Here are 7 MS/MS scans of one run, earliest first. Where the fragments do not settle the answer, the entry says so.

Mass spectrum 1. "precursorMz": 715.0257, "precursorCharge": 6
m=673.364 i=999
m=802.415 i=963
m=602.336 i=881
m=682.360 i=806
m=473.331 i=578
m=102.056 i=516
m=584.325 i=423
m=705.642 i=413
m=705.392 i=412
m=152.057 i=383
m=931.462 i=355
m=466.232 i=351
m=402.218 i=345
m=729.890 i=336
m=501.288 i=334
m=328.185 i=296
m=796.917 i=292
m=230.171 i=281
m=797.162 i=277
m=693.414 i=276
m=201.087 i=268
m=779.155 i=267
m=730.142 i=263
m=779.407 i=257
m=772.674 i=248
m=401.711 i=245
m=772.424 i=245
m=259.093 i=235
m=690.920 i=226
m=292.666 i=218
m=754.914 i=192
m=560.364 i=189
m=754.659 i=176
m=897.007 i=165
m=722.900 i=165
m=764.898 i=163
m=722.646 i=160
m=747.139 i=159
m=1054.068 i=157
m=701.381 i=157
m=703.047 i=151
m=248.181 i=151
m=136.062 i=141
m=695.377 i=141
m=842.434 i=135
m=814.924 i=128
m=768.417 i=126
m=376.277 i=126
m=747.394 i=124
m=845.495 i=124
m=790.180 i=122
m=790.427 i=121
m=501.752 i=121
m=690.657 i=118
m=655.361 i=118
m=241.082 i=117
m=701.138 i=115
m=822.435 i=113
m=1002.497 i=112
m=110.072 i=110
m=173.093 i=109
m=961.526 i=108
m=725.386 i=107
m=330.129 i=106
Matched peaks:
- y1, 376.28
- y2, 473.33
- y3, 560.36
- y6, 845.50
- b2, 402.22
- b3, 501.29
- b4, 602.34
- b6, 802.42
- b7, 931.46
- b8, 1002.50
- y9-H3PO4++, 693.41
- y13-H3PO4++, 897.01
- y14-H3PO4++, 961.53
- y16-H3PO4++, 1054.07
- b4-H2O, 584.33
- b5-H2O, 655.36
- int(AEE), 330.13
- immonium E, 102.06
- immonium H, 110.07
- whole tag, 230.17
Possible sequences: {"[+229.1629]-GDVTAEEAAGAS[+79.9663]PAK[+229.1629]AN[+0.9840]GQENGHVK[+229.1629]S[+79.9663]NGDLSPK[+229.1629] at M+1": 0.45, "[+229.1629]-GDVTAEEAAGAS[+79.9663]PAK[+229.1629]ANGQENGHVK[+229.1629]S[+79.9663]NGDLSPK[+229.1629] at M+2": 0.40}
Either deamidation, or the instrument picked a heavier isotope.

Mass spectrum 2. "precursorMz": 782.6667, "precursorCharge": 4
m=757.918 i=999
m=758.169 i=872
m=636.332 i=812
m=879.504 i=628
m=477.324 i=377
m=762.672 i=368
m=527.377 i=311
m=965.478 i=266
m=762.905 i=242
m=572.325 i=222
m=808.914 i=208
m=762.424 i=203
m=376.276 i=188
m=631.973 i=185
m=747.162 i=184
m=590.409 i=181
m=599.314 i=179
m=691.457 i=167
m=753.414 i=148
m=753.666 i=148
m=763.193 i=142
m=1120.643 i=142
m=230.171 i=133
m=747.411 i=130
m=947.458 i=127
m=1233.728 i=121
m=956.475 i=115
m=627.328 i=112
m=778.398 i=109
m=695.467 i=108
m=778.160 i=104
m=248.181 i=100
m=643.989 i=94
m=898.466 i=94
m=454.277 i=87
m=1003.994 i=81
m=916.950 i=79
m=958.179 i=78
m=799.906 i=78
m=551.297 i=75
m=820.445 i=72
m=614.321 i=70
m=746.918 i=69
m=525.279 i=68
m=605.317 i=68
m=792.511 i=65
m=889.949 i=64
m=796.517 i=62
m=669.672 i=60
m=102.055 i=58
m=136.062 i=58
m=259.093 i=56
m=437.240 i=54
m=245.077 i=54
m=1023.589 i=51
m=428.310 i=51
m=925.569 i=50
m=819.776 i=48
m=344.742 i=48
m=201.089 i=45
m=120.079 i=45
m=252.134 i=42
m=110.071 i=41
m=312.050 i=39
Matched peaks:
- y1, 376.28
- y2, 477.32
- y3, 590.41
- y4, 691.46
- y5, 792.51
- y8, 1023.59
- y9, 1120.64
- y10, 1233.73
- y15++, 879.50
- b4, 572.33
- b9++, 551.30
- b15++, 889.95
- b16++, 947.46
- b16+++, 631.97
- b17++, 1003.99
- b17+++, 669.67
- b11-H3PO4++, 636.33
- b16-H3PO4++, 898.47
- parent-H3PO4++++, 757.92
- parent-NH3++++, 778.16
- int(PGRVD), 525.28
- whole tag, 230.17
- parent-H3PO4++++ 13C, 758.17
Possible sequences: {"[+229.1629]-GLGDQSASRTS[+79.9663]PGRVDLPGSSTTLTK[+229.1629] at M+1": 0.85}

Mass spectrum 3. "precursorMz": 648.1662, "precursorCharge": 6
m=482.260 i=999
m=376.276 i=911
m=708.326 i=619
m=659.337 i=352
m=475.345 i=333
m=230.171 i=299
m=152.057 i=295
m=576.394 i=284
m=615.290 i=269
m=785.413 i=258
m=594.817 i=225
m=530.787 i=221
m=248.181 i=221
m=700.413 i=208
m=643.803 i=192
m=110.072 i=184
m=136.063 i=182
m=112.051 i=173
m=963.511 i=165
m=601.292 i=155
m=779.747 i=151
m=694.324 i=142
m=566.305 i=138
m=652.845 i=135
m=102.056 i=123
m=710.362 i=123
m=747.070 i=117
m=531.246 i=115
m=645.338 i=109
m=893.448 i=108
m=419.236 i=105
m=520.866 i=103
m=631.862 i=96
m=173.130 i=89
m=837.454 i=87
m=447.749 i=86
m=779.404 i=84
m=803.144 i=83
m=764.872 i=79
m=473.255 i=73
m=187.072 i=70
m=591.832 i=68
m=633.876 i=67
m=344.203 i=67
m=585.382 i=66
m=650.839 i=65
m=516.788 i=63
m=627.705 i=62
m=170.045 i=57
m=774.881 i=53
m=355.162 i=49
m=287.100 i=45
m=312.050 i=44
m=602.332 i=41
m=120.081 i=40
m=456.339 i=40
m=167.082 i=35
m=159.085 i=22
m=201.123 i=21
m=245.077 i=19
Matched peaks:
- y1, 376.28
- y2, 475.35
- y3, 576.39
- y13+++, 747.07
- y14+++, 785.41
- b2, 456.34
- b3, 585.38
- b4, 700.41
- b5++, 419.24
- b6++, 447.75
- b7++, 531.25
- b9++, 615.29
- b10++, 643.80
- b11++, 708.33
- b12++, 764.87
- b7-H3PO4, 963.51
- b7-H3PO4++, 482.26
- b8-H3PO4++, 530.79
- b9-H3PO4++, 566.31
- b10-H3PO4++, 594.82
- b11-H3PO4++, 659.34
- int(TV-CO), 173.13
- int(GE), 187.07
- int(TV), 201.12
- int(ED), 245.08
- int(PAGE), 355.16
- int(EDK[+229.1629]), 602.33
- immonium E, 102.06
- immonium H, 110.07
- whole tag, 230.17
Possible sequences: {"[+229.1629]-ILEDHGS[+79.9663]PAGEIDDEDK[+229.1629]DK[+229.1629]DETETVK[+229.1629] at M+2": 0.99}

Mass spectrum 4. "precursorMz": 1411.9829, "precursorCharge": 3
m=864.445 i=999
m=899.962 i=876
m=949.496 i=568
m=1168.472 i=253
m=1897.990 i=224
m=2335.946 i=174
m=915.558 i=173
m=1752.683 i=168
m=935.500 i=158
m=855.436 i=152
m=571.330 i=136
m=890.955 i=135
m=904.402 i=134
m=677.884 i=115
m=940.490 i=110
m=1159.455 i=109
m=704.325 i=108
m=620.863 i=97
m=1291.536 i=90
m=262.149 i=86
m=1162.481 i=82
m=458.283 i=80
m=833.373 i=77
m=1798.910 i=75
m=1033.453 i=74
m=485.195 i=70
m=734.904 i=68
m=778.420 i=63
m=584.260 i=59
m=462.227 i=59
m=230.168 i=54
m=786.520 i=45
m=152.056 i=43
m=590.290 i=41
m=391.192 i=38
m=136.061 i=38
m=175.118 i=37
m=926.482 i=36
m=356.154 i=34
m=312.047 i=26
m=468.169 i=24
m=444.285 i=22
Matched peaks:
- y1, 175.12
- y2, 262.15
- y3, 391.19
- y4, 462.23
- y5, 590.29
- y6, 704.33
- y7, 833.37
- y8, 904.40
- y9, 1033.45
- y10, 1162.48
- y11, 1291.54
- y15, 1752.68
- y21, 2335.95
- y21++, 1168.47
- b3, 786.52
- b4, 915.56
- b4++, 458.28
- b6++, 571.33
- b7++, 620.86
- b8++, 677.88
- b10++, 734.90
- b11++, 778.42
- b13++, 864.45
- b14, 1798.91
- b14++, 899.96
- b15, 1897.99
- b15++, 949.50
- y21-H2O++, 1159.46
- b13-H2O++, 855.44
- b14-H2O++, 890.96
- b15-H2O++, 940.49
- int(PSGN), 356.15
- int(PSGNE), 485.20
- int(PSGNEV), 584.26
- whole tag, 230.17
Possible sequences: {"[+229.1629]-AK[+229.1629]QEPEVNGGSGDAVPSGNEVSENMEEEAENQAESR at M+1": 0.98}

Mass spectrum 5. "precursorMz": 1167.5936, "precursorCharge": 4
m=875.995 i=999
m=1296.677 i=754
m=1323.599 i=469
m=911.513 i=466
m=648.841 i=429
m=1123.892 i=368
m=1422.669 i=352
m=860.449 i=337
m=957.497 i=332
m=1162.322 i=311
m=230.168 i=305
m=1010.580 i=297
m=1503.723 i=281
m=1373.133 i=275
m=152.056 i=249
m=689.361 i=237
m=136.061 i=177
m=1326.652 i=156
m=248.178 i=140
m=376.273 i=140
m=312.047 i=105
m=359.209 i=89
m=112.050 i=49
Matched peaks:
- y1, 376.27
- y5, 860.45
- y9, 1296.68
- y9++, 648.84
- y11++, 876.00
- y12++, 911.51
- y14++, 1010.58
- b1, 359.21
- b4, 689.36
- b13++, 957.50
- b19++, 1323.60
- b20++, 1373.13
- b21++, 1422.67
- b24+++, 1123.89
- whole tag, 230.17
Possible sequences: {"[+229.1629]-ETQTPVMAQPK[+229.1629]EDEEEDDDVVAPK[+229.1629]PPIEPEEEK[+229.1629] at M+2": 0.90}

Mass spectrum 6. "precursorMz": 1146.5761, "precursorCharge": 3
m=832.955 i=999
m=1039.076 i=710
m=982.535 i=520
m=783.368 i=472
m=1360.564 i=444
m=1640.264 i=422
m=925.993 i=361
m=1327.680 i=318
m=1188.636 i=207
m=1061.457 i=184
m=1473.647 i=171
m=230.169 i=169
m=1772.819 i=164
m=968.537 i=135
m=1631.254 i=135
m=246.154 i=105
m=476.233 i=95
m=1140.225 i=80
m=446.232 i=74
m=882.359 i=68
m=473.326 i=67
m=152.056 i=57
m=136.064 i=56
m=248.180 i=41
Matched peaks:
- y2, 246.15
- y4, 446.23
- y7, 783.37
- y9, 1061.46
- y12, 1360.56
- y13, 1473.65
- y15, 1772.82
- b2, 476.23
- b8++, 832.96
- b9++, 925.99
- b10++, 982.54
- b11++, 1039.08
- b14++, 1188.64
- b16++, 1327.68
- whole tag, 230.17
Possible sequences: {"[+229.1629]-MDK[+229.1629]EETK[+229.1629]DWILPSDYDHAEAEAR at M+1": 0.90}

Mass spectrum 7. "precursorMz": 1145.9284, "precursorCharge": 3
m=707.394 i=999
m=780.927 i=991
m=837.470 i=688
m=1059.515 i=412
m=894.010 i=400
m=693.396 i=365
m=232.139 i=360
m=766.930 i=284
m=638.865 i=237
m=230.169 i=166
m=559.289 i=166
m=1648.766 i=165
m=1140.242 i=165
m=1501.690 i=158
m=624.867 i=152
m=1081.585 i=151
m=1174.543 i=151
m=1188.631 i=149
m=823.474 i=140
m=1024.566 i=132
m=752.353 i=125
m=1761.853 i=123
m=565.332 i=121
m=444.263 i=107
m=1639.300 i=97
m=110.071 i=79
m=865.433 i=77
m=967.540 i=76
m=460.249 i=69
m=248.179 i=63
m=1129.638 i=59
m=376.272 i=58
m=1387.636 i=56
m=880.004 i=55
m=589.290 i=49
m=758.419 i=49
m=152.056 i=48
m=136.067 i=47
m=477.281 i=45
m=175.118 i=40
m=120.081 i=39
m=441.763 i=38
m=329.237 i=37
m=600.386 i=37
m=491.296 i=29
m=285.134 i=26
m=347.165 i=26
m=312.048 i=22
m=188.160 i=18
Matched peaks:
- y1, 175.12
- y2, 232.14
- y3, 347.17
- y4, 460.25
- y5, 589.29
- y6, 752.35
- y7, 865.43
- y9, 1059.52
- y10, 1174.54
- y13, 1501.69
- y14, 1648.77
- y15, 1761.85
- b1, 329.24
- b2, 444.26
- b3, 559.29
- b6++, 565.33
- b7++, 638.87
- b8++, 707.39
- b9++, 780.93
- b10++, 837.47
- b11++, 894.01
- b12++, 967.54
- b13++, 1024.57
- b14++, 1081.59
- b16++, 1188.63
- int(FH), 285.13
- immonium H, 110.07
- immonium F, 120.08
- whole tag, 230.17
Possible sequences: {"[+229.1629]-VDDK[+229.1629]VNFHFILFNNVDGHLYELDGR at M+1": 0.99}

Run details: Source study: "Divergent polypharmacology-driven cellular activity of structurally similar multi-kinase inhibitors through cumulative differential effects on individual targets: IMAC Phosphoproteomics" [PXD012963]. Organism of origin: Homo sapiens. The study compares two structurally related multi-kinase inhibitors, foretinib and cabozantinib, in lung cancer cells to explain their different anticancer activity. This dataset holds IMAC phosphoproteomics of H1155 cells treated with either drug or DMSO in duplicate, with all six samples combined in one TMT 6-plex pool and split into fractions. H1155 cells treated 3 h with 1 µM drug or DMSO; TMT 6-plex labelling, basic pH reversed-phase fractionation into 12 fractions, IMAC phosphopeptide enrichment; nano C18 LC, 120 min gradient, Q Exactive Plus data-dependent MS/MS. Recorded for this sample: strain: NCI-H1155; material: cells; health: lung cancer cell line; dose: 1 µM; time: 3 h; extract: IMAC phosphopeptide enrichment; tmt channels: DMSO vehicle, foretinib, cabozantinib (duplicates each). Peptides were produced with trypsin as the protease.